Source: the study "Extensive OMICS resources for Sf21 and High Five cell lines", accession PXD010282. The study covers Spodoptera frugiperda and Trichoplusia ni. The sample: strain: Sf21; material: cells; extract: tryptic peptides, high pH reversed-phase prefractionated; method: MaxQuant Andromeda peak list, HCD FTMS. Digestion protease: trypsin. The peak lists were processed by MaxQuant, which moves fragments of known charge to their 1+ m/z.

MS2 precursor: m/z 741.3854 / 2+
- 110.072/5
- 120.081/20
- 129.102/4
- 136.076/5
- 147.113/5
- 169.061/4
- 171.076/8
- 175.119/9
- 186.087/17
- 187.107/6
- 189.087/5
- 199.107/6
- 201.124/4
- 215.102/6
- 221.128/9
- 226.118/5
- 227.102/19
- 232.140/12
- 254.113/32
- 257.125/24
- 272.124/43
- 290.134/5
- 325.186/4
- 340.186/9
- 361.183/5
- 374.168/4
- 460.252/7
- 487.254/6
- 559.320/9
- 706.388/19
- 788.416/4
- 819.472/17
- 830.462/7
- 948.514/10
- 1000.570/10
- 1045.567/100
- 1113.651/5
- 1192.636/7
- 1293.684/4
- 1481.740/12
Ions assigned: y1 175.12, y2 232.14, y3 361.18, y4 460.25, y5 559.32, y6 706.39, y7 819.47, y8 948.51, y9 1045.57, y10 1192.64, y11 1293.68, b2 189.09, b3 290.13, b2-18 171.08, b3-18 272.12, internal-PE-28 199.11, internal-PE 227.10, internal-PEI 340.19, internal-FPE 374.17, internal-FPEI 487.25, imm(F) 120.08
Best hit: STTFPEIFVVEGR (confidence 0.99)
Modifications: none
Explained intensity: 66%
Cleavages seen: 11 of 12
Measured neutral mass: 1480.756 Da